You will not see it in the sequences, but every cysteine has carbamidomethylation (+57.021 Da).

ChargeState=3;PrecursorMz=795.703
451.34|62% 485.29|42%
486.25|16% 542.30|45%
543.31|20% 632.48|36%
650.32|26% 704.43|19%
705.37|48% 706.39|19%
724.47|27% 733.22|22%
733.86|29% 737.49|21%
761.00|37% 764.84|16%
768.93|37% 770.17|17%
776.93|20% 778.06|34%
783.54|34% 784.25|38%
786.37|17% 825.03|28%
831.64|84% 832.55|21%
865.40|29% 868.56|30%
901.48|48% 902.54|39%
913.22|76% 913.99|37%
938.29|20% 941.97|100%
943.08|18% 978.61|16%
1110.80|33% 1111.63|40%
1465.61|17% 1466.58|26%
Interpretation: MDELACFAPGMLALGASGYGPEK (prob. 0.90)
Formula: C104H161N25O33S3
Calculated mass: 2384.0851 Da
Bond coverage: 6 of 22
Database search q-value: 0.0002
Neutral mass: 2384.087 Da
Marked peaks:
mz,ion
542.30,b5-H2O
543.31,b5-H2O isotope
650.32,y6
704.43,b13++
724.47,y15++
737.49,y7
761.00,b14++
825.03,b16++
865.40,y9
868.56,b17++
913.22,y18++
938.29,b8
978.61,y10 or b19++

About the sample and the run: Cleavage enzyme: trypsin. Fragmentation used: CID. Fragment tolerance: 0.5 m/z.